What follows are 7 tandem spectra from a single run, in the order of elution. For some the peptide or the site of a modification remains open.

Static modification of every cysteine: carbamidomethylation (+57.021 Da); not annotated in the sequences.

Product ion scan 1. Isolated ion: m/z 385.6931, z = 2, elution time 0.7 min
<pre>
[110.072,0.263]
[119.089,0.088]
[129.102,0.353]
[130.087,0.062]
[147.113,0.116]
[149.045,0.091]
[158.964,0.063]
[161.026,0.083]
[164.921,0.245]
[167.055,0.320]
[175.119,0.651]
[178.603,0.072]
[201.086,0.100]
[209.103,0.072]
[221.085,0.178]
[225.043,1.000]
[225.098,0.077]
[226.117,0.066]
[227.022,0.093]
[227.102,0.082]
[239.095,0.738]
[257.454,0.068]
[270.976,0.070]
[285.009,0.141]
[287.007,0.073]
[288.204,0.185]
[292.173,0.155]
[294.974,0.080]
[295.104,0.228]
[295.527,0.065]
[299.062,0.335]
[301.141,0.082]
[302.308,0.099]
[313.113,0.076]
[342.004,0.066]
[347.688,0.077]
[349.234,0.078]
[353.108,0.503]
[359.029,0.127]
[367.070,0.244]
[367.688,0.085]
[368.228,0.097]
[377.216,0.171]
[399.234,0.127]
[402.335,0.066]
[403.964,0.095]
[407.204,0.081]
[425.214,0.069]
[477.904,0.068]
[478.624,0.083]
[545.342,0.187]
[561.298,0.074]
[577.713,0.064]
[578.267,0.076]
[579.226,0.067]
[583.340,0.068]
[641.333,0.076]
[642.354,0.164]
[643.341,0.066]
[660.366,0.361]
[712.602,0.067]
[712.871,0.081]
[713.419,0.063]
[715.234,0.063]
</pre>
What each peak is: none made
Matches: unknown
Neutral mass: 769.372 Da

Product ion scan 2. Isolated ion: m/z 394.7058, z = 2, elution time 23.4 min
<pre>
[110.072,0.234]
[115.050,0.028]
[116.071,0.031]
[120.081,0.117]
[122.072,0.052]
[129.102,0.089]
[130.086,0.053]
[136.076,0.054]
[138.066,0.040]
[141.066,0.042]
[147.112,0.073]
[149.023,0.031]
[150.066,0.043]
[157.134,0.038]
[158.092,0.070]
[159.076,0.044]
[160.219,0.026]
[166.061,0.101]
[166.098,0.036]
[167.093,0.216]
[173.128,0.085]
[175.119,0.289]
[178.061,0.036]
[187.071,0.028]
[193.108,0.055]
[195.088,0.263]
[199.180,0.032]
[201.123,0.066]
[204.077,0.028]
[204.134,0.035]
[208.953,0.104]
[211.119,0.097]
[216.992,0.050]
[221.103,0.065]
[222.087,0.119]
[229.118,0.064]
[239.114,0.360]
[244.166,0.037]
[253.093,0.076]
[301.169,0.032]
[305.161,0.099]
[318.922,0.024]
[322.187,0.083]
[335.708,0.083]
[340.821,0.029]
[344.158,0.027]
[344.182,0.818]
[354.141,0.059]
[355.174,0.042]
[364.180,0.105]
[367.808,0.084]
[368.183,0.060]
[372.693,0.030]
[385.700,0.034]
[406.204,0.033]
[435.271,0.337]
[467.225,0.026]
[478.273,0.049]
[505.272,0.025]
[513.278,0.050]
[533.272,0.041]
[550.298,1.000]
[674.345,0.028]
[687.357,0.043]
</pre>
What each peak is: none made
Matches: none found
Neutral mass: 787.397 Da

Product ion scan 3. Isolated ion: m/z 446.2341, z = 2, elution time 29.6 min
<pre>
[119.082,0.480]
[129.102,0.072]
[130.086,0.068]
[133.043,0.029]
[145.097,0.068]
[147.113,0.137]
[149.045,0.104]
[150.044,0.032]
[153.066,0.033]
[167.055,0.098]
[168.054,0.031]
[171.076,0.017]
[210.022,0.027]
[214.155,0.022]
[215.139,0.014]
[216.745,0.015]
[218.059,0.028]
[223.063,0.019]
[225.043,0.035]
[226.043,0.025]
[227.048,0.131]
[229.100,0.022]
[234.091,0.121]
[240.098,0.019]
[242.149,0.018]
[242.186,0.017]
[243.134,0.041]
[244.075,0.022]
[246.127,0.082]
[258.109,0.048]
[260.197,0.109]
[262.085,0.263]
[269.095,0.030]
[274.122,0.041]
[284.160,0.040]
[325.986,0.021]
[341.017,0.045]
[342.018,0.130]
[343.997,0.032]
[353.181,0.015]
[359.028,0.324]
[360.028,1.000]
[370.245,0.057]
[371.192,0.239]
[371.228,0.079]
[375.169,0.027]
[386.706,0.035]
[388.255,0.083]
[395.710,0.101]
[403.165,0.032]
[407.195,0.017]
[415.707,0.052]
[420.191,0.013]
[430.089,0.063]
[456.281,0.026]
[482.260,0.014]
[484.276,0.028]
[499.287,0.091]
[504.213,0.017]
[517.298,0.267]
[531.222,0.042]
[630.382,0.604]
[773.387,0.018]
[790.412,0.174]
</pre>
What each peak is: 147.113 = y1 +K | 260.197 = y2 +I | 517.298 = y5 +DAA | 630.382 = y6 +L | 262.085 = b2 +NM(+15.99) | 375.169 = b3 +L | 129.102 = y1-H2O | 130.086 = y1-NH3 | 242.186 = y2-H2O | 499.287 = y5-H2O | 244.075 = b2-H2O | 234.091 = a2 | 258.109 = internal DAA | 371.192 = internal LDAA
Matches:
* NM(+15.99)LDAAIK (55%)
Neutral mass: 890.454 Da

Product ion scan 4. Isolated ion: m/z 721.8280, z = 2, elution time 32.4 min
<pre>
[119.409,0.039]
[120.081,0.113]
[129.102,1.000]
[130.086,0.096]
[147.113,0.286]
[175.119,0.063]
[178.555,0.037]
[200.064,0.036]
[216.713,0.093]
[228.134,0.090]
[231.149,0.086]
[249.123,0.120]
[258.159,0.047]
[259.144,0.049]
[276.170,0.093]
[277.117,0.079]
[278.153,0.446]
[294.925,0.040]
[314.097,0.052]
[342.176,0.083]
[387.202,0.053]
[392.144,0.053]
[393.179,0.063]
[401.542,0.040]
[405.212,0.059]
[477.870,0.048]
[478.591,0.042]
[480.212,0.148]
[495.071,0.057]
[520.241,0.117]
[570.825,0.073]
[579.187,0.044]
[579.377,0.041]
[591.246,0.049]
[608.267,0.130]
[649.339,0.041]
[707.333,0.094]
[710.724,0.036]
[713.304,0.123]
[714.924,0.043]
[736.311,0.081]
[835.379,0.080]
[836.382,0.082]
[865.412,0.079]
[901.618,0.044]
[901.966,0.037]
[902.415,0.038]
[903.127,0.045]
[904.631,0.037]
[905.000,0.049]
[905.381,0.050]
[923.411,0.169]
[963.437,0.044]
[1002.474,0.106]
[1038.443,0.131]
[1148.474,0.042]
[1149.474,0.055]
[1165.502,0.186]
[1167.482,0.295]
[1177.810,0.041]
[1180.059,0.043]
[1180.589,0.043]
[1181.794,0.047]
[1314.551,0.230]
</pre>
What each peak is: 147.113 = y1 +K | 278.153 = y2 +M | 393.179 = y3 +D | 480.212 = y4 +S | 608.267 = y5 +Q | 707.333 = y6 +V | 836.382 = y7 +E | 923.411 = y8 +S | 1038.443 = y9 +D | 1167.482 = y10 +E | 1314.551 = y11 +F | 276.170 = b2 +KF | 405.212 = b3 +E | 520.241 = b4 +D | 736.311 = b6 +SE | 835.379 = b7 +V | 963.437 = b8 +Q | 1165.502 = b10 +SD | 129.102 = y1-H2O | 130.086 = y1-NH3 | 591.246 = y5-NH3 | 1149.474 = y10-H2O | 258.159 = b2-H2O | 259.144 = b2-NH3 | 387.202 = b3-H2O | 1148.474 = b10-NH3 | 713.304 = parent-NH3^2 | 228.134 = internal VQ | 249.123 = internal FE-CO | 277.117 = internal FE | 392.144 = internal FED | 120.081 = imm(F)
Matches:
* KFEDSEVQSDMK (99%)
Elemental formula: C60H95N15O24S; Calculated mass: 1441.6395 Da; Share of listed intensity explained: 74%; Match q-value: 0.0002; From protein: Transcriptional coregulator SSA1 (A0A0F7SQV1); Neutral mass: 1441.641 Da

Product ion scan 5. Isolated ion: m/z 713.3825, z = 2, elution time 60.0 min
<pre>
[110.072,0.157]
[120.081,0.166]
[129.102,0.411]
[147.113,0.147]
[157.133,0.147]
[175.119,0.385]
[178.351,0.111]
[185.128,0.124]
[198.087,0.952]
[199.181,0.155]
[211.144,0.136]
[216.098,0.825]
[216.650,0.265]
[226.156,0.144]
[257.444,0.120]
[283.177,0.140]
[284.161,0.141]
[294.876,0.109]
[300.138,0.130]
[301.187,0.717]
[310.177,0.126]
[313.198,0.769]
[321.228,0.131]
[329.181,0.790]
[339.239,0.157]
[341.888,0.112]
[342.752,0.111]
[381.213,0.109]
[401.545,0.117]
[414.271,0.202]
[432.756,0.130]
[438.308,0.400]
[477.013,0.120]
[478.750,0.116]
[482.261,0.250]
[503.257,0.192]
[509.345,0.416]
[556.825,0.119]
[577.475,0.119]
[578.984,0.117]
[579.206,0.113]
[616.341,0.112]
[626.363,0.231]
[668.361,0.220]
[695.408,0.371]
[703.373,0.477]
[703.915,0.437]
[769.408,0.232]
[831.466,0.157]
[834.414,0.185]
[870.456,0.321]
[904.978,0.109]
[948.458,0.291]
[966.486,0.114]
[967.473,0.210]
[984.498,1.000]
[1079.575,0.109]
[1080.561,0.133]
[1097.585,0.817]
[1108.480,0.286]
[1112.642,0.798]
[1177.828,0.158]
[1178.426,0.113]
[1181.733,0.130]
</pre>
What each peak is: 147.113 = y1 +K | 310.177 = y2 +Y | 381.213 = y3 +A | 482.261 = y4 +T | 668.361 = y6 +SV | 769.408 = y7 +T | 870.456 = y8 +T | 984.498 = y9 +N | 1097.585 = y10 +I | 216.098 = b3 +GSA | 329.181 = b4 +I | 129.102 = y1-H2O | 966.486 = y9-H2O | 967.473 = y9-NH3 | 1079.575 = y10-H2O | 1080.561 = y10-NH3 | 198.087 = b3-H2O | 301.187 = a4
Matches:
* GSAIINTTSVTAYK (99%)
Elemental formula: C62H104N16O22; Calculated mass: 1424.7511 Da; Share of listed intensity explained: 43%; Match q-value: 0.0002; From protein: DNA polymerase epsilon subunit B (A0A0F7SP66); Neutral mass: 1424.750 Da
Probably mixed in: MSVCNMSIEAGAR, charge 2, m/z 713.32; its peaks: 175.119 = y1 | 503.257 = y5 | 616.341 = y6 | 703.373 = y7 | 834.414 = y8 | 948.458 = y9 | 1108.480 = y10

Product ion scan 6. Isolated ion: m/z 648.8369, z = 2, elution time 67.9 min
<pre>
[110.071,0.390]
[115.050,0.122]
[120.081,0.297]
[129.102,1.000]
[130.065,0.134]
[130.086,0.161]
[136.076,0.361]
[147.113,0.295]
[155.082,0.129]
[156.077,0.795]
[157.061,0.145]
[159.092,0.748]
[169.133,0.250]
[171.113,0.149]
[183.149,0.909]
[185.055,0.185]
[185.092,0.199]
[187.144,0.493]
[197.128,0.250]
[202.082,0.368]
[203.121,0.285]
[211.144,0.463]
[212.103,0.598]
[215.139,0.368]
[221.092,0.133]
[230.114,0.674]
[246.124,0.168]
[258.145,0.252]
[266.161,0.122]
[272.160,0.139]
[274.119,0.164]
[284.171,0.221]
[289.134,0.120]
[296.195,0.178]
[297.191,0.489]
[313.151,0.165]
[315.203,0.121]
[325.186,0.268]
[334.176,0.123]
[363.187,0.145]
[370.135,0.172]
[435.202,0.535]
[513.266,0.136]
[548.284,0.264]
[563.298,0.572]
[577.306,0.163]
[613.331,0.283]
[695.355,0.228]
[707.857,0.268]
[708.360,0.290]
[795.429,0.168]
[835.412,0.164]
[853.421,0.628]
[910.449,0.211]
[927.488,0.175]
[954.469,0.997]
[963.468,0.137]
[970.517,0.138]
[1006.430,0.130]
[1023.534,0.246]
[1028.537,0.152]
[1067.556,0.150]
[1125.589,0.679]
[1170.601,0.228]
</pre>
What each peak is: 147.113 = y1 +K | 435.202 = y3 +CQ | 548.284 = y4 +L | 695.355 = y5 +F | 853.421 = y7 +GT | 954.469 = y8 +T | 1067.556 = y9 +I | 230.114 = b3 +GAT | 129.102 = y1-H2O | 130.086 = y1-NH3 | 258.145 = y2-NH3 | 835.412 = y7-H2O | 212.103 = b3-H2O | 325.186 = b4-H2O | 272.160 = internal ITG | 120.081 = imm(F)
Matches:
* GATITGTFLCQK (99%)
Elemental formula: C56H93N15O18S; Calculated mass: 1295.6544 Da; Share of listed intensity explained: 34%; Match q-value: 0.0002; From protein: type I protein arginine methyltransferase (A0A0F7SP58); Neutral mass: 1295.659 Da

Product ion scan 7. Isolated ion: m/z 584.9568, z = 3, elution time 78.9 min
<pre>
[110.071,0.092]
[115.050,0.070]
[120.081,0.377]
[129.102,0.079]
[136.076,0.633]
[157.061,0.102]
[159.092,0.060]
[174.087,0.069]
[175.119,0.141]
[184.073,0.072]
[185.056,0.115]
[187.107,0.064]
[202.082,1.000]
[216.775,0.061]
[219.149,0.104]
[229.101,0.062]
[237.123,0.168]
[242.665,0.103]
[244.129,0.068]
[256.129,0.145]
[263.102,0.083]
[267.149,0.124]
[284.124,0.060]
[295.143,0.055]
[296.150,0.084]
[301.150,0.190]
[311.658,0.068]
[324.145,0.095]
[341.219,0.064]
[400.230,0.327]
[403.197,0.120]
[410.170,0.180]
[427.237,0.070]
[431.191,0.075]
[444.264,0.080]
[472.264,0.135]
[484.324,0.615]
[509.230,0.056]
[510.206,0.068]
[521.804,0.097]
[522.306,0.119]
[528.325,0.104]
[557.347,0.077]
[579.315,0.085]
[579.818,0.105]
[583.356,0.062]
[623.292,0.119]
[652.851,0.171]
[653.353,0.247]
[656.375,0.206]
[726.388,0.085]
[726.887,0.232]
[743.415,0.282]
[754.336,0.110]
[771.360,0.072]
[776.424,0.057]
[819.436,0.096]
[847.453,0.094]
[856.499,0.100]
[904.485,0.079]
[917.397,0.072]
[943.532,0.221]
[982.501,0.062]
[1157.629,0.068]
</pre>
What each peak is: 175.119 = y1 +R | 484.324 = y4 +PVI | 242.665 = y4^2 | 656.375 = y6 +GD | 819.436 = y7 +Y | 982.501 = y8 +Y | 771.360 = b6 | 509.230 = b4-H2O | 510.206 = b4-NH3 | 623.292 = b5-NH3 | 311.658 = b5-H2O^2 | 754.336 = b6-NH3 | 917.397 = b7-NH3 | 110.071 = imm(H) | 120.081 = imm(F) | 136.076 = imm(Y)
Matches:
* QFNHLMYYGDPVIR (90%)
Elemental formula: C81H117N21O21S; Calculated mass: 1751.8454 Da; Share of listed intensity explained: 32%; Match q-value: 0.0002; From protein: 26S proteasome regulatory subunit RPN1 (A0A0F7SQA7); Neutral mass: 1751.849 Da
Probably mixed in: SNVFFDVSISQKPAGR, charge 3, m/z 584.64; its peaks: 202.082 = b2 | 301.150 = b3 | 400.230 = y4 | 528.325 = y5 | 743.415 = y7 | 856.499 = y8 | 943.532 = y9 | 1157.629 = y11

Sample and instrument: The specimen is from Phaffia rhodozyma. The sample: strain: CBS 6938; genotype: wild type; material: cells; time: 12 h culture; extract: K-ε-GG ubiquitin remnant peptide enrichment. Enzyme: trypsin. Note that the data were acquired on Q Exactive HF-X with HCD fragmentation.